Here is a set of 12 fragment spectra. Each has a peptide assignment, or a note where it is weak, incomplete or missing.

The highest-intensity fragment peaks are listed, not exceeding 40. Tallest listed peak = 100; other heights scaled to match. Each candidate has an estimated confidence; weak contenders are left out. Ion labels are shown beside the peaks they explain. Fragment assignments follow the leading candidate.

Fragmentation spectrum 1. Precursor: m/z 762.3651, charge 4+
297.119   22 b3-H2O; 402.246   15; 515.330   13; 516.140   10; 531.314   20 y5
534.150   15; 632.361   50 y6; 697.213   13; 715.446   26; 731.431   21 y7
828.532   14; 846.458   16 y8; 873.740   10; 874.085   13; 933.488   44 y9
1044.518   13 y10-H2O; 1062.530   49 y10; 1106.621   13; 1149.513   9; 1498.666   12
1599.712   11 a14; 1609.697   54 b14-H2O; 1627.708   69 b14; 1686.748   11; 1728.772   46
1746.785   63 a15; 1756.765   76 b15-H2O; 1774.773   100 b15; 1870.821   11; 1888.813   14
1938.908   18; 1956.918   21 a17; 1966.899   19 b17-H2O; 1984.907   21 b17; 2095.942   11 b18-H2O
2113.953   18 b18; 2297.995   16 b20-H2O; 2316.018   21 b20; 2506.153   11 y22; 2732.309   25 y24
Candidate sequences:
1) EGQILC(cam)YIEQLGGQFPIESDVTGEVVK and a calcium ion in place of two protons (+37.947 Da), position not fixed by the fragments 40%

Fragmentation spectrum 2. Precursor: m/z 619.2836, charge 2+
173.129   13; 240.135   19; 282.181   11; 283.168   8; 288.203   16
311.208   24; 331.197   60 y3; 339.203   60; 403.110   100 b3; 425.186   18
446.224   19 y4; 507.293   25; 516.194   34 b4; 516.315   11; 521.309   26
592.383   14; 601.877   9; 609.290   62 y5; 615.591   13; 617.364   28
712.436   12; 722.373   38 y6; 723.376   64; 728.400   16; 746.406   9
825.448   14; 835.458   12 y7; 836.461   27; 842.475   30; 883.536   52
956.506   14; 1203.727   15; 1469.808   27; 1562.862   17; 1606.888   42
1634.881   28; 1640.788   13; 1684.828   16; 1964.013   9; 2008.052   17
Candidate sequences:
1) C(pyrocam)VC(cam)IIYDPSK 75%

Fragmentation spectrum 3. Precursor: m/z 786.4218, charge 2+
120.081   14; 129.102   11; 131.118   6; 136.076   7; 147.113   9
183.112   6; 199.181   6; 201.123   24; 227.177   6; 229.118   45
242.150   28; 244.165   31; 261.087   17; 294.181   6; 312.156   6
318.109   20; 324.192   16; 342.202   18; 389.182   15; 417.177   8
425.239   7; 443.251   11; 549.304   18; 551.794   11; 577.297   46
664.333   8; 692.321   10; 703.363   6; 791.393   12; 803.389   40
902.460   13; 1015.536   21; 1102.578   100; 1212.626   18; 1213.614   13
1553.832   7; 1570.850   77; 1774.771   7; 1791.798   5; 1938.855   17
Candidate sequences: unknown

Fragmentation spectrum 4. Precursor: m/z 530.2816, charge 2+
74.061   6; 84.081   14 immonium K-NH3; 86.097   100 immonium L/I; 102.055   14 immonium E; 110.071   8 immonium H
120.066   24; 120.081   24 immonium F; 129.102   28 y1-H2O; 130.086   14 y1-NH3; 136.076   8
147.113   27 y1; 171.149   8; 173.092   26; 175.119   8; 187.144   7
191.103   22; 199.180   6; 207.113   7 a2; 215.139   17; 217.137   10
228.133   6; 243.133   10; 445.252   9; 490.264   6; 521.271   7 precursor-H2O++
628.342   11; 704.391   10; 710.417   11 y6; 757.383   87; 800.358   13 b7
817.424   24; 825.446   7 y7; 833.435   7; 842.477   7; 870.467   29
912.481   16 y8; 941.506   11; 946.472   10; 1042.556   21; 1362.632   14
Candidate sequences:
1) FSDHLEAIK 90%
Explained intensity: 42%
Backbone bonds with an ion: 5 of 8
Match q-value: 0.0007

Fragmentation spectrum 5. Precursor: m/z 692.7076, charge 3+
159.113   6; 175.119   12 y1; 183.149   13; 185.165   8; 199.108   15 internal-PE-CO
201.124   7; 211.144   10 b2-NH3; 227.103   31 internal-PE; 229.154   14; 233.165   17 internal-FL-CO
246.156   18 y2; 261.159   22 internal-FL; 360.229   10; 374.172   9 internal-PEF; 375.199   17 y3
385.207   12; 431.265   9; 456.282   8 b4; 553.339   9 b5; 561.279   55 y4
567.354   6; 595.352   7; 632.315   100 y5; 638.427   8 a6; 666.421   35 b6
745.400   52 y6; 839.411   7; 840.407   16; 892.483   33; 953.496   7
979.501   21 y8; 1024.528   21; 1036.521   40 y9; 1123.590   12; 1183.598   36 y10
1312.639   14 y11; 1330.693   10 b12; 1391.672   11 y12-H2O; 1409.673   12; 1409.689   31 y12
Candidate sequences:
1) VKDLPIPEFGSFLAWEAR via the M+1 peak 99%
Explained intensity: 74%
Backbone bonds with an ion: 13 of 17
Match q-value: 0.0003

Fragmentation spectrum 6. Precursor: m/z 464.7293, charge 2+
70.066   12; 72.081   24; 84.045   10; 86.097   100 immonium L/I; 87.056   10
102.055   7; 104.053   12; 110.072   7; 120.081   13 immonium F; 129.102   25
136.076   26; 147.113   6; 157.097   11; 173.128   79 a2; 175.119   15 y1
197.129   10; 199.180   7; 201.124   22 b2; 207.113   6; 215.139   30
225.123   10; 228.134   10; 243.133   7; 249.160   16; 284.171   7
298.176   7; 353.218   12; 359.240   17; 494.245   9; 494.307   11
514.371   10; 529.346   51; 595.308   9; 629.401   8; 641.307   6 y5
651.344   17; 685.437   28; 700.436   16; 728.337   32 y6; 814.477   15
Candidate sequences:
1) SLSFS(fo)FGR 70%

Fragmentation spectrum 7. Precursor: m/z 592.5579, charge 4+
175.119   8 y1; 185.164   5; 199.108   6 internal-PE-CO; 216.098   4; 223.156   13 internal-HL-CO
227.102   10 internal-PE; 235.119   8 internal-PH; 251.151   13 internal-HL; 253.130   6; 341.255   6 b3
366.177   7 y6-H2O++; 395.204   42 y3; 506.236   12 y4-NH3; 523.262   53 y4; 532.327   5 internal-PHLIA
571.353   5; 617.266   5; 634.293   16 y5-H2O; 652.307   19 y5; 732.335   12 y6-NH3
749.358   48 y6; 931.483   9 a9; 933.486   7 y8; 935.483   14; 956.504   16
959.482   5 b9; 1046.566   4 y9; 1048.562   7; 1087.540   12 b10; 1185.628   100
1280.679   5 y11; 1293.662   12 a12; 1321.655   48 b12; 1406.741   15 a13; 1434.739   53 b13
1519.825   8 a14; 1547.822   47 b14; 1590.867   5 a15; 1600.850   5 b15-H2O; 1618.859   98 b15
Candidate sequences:
1) KLVTEAD(-h2o)GYQPHLIAPEQGYR 75%
2) KLVT(-h2o)EADGYQPHLIAPEQGYR 5%

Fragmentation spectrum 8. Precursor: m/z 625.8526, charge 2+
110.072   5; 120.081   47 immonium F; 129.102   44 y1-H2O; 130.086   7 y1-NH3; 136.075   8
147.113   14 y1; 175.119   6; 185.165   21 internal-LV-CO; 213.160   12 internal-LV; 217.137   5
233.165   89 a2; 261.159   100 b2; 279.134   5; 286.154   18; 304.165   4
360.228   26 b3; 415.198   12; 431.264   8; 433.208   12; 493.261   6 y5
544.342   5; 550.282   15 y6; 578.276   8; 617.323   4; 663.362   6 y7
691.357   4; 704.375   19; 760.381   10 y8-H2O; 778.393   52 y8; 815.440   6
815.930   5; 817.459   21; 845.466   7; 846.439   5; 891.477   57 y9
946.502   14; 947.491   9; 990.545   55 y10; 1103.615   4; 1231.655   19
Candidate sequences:
1) FLVIS(fo)IGTGSTK 85%
Explained intensity: 72%
Backbone bonds with an ion: 7 of 11
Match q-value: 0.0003

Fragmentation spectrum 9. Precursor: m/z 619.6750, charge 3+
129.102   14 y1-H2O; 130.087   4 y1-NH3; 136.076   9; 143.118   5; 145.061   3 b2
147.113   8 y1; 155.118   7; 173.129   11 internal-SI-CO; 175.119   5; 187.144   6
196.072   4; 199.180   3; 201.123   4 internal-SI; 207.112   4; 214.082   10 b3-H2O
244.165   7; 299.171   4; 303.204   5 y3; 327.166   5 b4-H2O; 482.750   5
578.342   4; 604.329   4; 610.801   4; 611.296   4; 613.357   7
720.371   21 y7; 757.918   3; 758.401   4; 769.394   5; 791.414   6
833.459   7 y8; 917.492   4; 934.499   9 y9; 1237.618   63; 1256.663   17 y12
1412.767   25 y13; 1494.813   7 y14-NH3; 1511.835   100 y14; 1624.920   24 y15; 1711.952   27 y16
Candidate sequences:
1) GSSIVRPPQTIGC(cam)TVGVK via the M+1 peak 99%
Explained intensity: 64%
Backbone bonds with an ion: 10 of 17
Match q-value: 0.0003

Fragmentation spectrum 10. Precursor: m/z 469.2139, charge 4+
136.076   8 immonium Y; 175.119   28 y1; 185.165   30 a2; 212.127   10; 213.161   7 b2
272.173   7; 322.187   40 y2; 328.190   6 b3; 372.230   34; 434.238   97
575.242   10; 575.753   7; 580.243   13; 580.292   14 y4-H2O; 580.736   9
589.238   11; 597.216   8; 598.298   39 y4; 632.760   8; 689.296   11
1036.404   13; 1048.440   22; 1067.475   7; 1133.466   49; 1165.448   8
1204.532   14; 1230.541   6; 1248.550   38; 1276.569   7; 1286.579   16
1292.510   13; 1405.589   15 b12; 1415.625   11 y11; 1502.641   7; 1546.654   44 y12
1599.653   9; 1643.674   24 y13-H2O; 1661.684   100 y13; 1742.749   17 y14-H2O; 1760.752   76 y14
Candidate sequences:
1) LVDMESSYLTVEFFR plus a calcium ion in place of two protons (+37.947 Da), site not determined 90%
Protein: Phragmoplastin DRP1C (DRP1C, Q8LF21)

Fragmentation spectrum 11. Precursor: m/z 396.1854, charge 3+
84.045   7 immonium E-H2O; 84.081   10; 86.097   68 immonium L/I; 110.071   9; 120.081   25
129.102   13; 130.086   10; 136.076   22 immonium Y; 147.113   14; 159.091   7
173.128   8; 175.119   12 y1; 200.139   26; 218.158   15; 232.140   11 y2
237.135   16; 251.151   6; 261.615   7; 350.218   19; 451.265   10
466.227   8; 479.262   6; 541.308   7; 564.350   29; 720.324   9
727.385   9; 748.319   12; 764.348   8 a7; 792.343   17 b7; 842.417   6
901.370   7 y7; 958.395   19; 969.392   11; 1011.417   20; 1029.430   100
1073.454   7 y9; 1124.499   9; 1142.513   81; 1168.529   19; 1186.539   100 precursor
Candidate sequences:
1) LATPELEYGR + a calcium ion in place of two protons (+37.947 Da) (site open) 60%

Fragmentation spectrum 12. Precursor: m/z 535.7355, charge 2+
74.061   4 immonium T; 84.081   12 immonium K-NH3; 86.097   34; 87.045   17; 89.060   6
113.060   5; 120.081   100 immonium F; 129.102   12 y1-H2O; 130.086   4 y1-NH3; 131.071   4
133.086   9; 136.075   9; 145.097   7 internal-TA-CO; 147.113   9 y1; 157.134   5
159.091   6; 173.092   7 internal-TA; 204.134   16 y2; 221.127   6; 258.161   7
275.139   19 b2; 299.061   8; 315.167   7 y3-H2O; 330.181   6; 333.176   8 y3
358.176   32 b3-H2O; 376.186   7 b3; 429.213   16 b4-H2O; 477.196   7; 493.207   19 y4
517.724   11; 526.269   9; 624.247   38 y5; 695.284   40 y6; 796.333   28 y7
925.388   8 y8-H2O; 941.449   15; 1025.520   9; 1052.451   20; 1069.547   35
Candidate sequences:
1) (fo)-VFTAMC(cam)EGK 90%
Explained intensity: 63%
Backbone bonds with an ion: 7 of 8
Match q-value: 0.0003

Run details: The sample is from Arabidopsis thaliana. Roots labeled with 150 µM biotin for 1 h; streptavidin bead enrichment of biotinylated proteins, SDS-PAGE in-gel trypsin digest, C18 StageTip cleanup; nanoLC-MS/MS on Q Exactive HF, DDA top10 HCD. The peptides result from digestion with trypsin. Mass spectrometer: Q Exactive HF. Fragment m/z values are singly charged equivalents where a charge could be assigned, and as recorded otherwise.